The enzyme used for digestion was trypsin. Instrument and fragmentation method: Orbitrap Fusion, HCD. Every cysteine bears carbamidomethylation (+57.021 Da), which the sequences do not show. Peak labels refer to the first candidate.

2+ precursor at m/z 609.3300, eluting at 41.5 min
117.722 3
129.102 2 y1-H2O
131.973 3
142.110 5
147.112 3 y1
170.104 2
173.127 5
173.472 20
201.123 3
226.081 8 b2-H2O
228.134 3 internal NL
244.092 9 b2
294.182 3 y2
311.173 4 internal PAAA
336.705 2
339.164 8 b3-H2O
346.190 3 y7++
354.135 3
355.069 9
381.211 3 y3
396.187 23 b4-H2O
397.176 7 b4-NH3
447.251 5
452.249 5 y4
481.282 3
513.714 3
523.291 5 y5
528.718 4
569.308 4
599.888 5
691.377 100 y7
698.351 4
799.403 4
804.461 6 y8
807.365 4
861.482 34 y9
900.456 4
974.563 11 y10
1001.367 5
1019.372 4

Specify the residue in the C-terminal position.
Lysine, written K.

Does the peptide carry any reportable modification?
The answer is no.

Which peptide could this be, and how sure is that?
ENLGLPAAASFK, probability 99%

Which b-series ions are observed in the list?
b2.